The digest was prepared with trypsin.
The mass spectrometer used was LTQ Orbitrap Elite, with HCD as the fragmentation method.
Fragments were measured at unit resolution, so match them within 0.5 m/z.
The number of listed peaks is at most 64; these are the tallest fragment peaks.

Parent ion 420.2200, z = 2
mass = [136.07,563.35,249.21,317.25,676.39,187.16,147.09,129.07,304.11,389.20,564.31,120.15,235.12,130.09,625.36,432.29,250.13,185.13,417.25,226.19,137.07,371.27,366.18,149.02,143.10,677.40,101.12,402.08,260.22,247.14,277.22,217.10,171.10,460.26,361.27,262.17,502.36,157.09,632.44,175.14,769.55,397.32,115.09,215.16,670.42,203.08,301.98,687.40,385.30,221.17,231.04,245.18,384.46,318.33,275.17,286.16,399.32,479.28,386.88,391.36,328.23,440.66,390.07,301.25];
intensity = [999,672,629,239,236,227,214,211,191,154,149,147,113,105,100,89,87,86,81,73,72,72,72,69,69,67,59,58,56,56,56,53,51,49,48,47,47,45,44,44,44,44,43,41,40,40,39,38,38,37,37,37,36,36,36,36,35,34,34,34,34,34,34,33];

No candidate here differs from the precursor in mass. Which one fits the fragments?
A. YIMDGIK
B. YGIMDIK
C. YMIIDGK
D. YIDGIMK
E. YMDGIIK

A fits best.

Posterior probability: 99%
Fragment assignments:
  563.35 y5
  249.21 a2
  317.25 y3
  676.39 y6
  147.09 y1
  129.07 y1-H2O
  564.31 y5 iso1
  432.29 y4
  677.40 y6 iso1
  260.22 y2
  277.22 b2